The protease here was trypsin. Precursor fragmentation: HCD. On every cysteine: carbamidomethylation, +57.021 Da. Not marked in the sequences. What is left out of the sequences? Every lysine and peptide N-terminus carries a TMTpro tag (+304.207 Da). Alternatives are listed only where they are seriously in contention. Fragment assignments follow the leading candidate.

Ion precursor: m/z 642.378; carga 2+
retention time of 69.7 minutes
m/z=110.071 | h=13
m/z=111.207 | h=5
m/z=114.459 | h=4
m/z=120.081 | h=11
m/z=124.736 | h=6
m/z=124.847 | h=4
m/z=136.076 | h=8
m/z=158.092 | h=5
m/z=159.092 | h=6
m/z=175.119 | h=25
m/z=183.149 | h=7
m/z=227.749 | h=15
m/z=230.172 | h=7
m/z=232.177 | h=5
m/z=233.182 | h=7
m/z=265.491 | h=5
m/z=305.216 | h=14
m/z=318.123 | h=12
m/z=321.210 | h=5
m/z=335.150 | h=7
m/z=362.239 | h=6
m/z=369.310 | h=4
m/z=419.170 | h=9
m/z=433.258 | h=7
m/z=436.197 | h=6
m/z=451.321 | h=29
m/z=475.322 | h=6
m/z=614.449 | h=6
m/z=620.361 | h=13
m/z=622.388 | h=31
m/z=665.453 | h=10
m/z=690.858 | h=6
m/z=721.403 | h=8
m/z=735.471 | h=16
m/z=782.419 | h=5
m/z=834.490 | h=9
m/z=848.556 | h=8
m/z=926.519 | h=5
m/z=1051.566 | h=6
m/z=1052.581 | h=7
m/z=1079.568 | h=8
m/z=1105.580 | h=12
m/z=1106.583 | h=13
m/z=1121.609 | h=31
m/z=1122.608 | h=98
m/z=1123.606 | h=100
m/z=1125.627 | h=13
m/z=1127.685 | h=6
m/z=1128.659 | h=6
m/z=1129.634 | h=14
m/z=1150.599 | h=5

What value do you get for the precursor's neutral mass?
(m/z − 1.00728) × 2 = 1282.741 Da.

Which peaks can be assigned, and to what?
| m/z | ion |
|---|---|
| 175.12 | y1 |
| 335.15 | y2 |
| 436.20 | y3 |
| 362.24 | b1 |
| 475.32 | b2 |
| 622.39 | b3 |
| 735.47 | b4 |
| 848.56 | b5 |
| 158.09 | y1-NH3 |
| 318.12 | y2-NH3 |
| 419.17 | y3-NH3 |
| 120.08 | imm F |
| 305.22 | intact tag |

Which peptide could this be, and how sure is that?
{"GLFILTCR": 0.99}

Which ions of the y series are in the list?
y1, y2 and y3.